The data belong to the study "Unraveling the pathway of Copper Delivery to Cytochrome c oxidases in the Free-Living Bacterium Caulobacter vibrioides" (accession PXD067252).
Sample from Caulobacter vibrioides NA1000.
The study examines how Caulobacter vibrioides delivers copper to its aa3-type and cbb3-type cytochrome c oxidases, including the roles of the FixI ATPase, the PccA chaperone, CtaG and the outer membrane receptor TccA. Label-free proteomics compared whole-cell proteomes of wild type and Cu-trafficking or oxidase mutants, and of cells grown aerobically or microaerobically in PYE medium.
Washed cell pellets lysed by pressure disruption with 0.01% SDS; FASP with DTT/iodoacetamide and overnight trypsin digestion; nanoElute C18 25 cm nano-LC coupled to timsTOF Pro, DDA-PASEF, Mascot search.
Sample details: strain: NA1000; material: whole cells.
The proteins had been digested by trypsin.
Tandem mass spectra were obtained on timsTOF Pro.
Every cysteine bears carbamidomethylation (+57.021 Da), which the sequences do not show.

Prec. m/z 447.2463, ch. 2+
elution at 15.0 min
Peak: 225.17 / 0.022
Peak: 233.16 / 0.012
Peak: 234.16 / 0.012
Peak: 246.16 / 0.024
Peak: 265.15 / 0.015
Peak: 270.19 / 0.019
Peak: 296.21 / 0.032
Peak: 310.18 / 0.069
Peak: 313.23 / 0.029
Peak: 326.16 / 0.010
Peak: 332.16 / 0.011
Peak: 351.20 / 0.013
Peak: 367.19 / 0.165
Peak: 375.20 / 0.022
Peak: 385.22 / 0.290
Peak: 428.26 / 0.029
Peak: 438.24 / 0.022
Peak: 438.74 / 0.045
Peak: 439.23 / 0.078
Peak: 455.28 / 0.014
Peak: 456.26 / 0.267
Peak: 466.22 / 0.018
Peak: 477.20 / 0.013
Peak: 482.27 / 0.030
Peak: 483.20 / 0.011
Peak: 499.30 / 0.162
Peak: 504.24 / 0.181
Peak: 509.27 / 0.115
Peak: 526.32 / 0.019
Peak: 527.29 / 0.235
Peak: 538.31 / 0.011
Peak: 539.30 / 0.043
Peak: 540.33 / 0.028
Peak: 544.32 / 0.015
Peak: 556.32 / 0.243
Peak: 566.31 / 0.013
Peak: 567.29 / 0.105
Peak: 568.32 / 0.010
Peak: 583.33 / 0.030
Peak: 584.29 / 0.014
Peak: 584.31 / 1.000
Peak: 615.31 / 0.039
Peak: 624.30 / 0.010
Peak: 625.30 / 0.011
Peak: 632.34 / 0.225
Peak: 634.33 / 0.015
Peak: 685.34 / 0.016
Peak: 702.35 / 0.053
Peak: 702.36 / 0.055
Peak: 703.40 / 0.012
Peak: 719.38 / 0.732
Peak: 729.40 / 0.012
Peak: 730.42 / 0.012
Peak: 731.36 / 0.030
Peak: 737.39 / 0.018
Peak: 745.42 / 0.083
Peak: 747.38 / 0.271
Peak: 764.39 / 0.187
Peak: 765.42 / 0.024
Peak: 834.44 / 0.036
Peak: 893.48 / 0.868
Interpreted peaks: {"310.18": "y2+ +YK", "367.19": "y3+ +G", "509.27": "y5+ +AA", "624.30": "y6+ +D", "737.39": "y7+ +L", "270.19": "b2+ +RL", "385.22": "b3+ +D", "456.26": "b4+ +A", "527.29": "b5+ +A", "584.31": "b6+ +G", "747.38": "b7+ +Y", "719.38": "y7-H2O+", "439.23": "b4-NH3+", "566.31": "b6-H2O+", "567.29": "b6-NH3+", "428.26": "a4+", "499.30": "a5+", "556.32": "a6+", "438.24": "precursor-H2O++", "893.48": "precursor+"}
Likeliest peptide: RLDAAGYK
Est. probability: 99%
Mods: none
Elemental formula: C39H64N12O12
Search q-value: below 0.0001
Likely interfering peptide: FLKEEAR/2 at m/z 446.75, with y2+ 246.16, y3+ 375.20, y4+ 504.24, y5+ 632.34, y6+ 745.42